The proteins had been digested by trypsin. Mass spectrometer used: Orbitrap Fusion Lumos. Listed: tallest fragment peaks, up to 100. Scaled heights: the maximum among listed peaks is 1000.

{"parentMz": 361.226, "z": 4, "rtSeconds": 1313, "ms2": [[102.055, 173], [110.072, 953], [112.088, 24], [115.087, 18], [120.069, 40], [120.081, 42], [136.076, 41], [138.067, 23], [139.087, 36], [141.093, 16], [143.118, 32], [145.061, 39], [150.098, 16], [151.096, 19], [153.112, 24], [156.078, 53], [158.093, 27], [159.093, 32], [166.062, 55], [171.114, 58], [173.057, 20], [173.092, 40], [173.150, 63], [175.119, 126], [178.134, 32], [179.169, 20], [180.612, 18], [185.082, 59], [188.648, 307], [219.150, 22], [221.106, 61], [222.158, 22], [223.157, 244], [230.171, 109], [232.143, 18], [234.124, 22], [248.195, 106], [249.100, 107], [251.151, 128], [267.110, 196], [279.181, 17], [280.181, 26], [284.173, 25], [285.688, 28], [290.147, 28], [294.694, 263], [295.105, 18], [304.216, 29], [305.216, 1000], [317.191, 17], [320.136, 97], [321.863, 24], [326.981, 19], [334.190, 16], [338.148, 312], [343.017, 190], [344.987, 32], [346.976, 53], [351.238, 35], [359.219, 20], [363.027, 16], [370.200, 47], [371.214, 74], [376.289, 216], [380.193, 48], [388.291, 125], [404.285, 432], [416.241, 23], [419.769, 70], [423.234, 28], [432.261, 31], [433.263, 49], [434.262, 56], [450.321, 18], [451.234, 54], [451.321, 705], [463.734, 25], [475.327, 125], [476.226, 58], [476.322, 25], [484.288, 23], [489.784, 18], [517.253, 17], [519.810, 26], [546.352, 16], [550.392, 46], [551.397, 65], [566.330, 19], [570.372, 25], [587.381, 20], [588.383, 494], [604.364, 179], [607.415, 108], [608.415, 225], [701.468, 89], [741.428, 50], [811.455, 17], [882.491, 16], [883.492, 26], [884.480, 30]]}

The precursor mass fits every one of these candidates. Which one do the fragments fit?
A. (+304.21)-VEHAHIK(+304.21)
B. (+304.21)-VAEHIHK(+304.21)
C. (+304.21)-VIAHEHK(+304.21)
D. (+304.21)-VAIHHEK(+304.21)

Answer: B
The counts of b and y ions that match are 7 for A, 14 for B, 6 for C and 6 for D.

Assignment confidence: confident, 99%
Assigned peaks: y1 = 451.321 | y2 = 588.383 | y2^2 = 294.694 | y3 = 701.468 | y3^2 = 351.238 | y4^2 = 419.769 | y4^3 = 280.181 | y5^2 = 484.288 | y6^2 = 519.810 | b1 = 404.285 | b2 = 475.327 | b3 = 604.364 | b4 = 741.428 | b4^2 = 371.214 | y2-18 = 570.372 | a1 = 376.289 | int. AEH-18 = 320.136 | int. AEH = 338.148 | int. EHI = 380.193 | int. AEHI = 451.234 | int. EHIH = 517.253 | imm E = 102.055 | imm H = 110.072 | cleaved tag = 305.216